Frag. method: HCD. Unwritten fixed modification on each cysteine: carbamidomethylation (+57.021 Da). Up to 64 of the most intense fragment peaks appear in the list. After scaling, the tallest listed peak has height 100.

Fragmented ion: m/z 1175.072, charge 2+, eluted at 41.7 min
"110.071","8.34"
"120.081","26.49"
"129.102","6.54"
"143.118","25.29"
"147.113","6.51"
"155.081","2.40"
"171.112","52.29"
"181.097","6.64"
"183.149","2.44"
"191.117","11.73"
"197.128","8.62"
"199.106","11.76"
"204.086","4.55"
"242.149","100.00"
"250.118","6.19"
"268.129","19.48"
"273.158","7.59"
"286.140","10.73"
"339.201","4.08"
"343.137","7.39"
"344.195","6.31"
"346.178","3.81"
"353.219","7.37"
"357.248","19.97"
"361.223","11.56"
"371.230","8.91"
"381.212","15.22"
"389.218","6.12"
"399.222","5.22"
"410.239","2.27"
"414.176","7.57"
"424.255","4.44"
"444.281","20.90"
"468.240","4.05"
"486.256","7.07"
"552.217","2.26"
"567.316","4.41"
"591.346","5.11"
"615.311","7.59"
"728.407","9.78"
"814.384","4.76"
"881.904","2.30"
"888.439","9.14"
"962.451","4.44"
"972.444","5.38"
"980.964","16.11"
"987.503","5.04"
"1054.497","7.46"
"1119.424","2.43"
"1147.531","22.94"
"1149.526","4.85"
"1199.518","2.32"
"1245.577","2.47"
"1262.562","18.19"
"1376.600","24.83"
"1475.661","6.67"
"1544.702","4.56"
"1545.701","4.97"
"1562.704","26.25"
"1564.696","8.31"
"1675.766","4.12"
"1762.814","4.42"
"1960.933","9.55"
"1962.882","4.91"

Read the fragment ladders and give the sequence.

Charge 2+ and m/z 1175.072 put the neutral mass of the precursor at 2348.129 Da.

Reading from the C-terminal end, the y series starts at water plus a proton (19.018):
y1 147.113: +128.095 = K
y3 357.248: +210.135 = a gap that could be L/I + P
y4 444.281: +87.033 = S
y5 591.346: +147.065 = F
y6 728.407: +137.061 = H
y7 888.439: +160.032 = C(+57.02)
y8 987.503: +99.064 = V
y9 1147.531: +160.028 = C(+57.02)
y10 1262.562: +115.031 = possibly D
y11 1376.600: +114.038 = N
y12 1475.661: +99.061 = V
y13 1562.704: +87.043 = S
y15 1762.814: +200.110 = a gap that could be L/I + S, or T + V
y17 1960.933: +198.119 = a gap that could be P + T, or V + V
From: last y ion; to: whole peptide (MH+); difference: 388.20 = a stretch that the mass alone does not identify

From the N-terminus, the b series, with one proton (1.007) as its origin:
b2 171.112: +170.105 = a gap that could be A + V, or G + L/I
b3 242.149: +71.037 = A
b4 389.218: +147.069 = F

What the steps support is <170.105>AF<198.119><200.110>SVN<115.031>CVCHFS<210.135>K; they leave the rest open.

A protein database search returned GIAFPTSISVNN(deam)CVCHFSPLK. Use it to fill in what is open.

170.105: GI, 170.106 by calculation
198.119: PT, 198.100 by calculation
200.110: SI, 200.116 by calculation
115.031: N(deam), 115.027 by calculation
210.135: PL, 210.137 by calculation
Whole peptide: calculated 2348.129 Da, measured 2348.129.

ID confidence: 0.98
Peak labels: 110.071 imm. H; 120.081 imm. F; 129.102 y1-H2O; 143.118 a2; 147.113 y1; 171.112 b2; 181.097 int PT-H2O; 199.106 int PT; 242.149 b3; 268.129 int PTS-H2O; 286.140 int PTS; 346.178 int FPT; 357.248 y3; 361.223 a4; 389.218 b4; 399.222 int PTSI; 444.281 y4; 486.256 int PTSIS; 591.346 y5; 728.407 y6; 881.904 y15^2+; 888.439 y7; 972.444 y17-NH3^2+; 980.964 y17^2+; 987.503 y8; 1054.497 y18^2+; 1147.531 y9; 1262.562 y10; 1376.600 y11; 1475.661 y12; 1544.702 y13-H2O; 1545.701 y13-H2O 13C; 1562.704 y13; 1762.814 y15; 1960.933 y17